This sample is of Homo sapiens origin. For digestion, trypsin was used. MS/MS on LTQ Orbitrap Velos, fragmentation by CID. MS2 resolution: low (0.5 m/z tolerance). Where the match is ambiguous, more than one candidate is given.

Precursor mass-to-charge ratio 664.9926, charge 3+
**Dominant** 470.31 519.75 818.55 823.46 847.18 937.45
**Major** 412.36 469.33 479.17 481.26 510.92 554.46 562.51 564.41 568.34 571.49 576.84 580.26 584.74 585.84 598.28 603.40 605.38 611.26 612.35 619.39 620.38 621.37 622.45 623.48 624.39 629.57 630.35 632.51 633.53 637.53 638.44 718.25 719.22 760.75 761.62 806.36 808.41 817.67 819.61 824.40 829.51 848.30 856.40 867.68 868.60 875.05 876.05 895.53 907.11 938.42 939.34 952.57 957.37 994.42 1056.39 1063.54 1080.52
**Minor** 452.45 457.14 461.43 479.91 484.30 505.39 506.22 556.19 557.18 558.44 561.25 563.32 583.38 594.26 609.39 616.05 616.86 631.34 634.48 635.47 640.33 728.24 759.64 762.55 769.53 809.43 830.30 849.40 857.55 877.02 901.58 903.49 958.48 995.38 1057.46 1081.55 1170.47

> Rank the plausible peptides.
1. HYTGPGDQTVNPQNGFVR(+6) - 0.99

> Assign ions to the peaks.
- y7^2+, 412.36
- y8^2+, 469.33
- b9^2+, 479.17
- y4, 484.30
- b5, 556.19
- b11^2+, 585.84
- y5, 598.28
- y11^2+, 633.53
- b7, 728.24
- y7, 823.46
- y7 isotope, 824.40
- y16^2+, 847.18
- b8, 856.40
- b17^2+, 907.11
- y8, 937.45
- y8 isotope, 938.42
- b9, 957.37
- b9 isotope, 958.48
- b10, 1056.39
- b10 isotope, 1057.46
- b11, 1170.47

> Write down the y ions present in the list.
y4, y5, y7, y8, y11 and y16.

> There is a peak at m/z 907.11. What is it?
It is b17^2+ at m/z 907.11: the first 17 residues (HYTGPGDQTVNPQNGFV), charge 2+.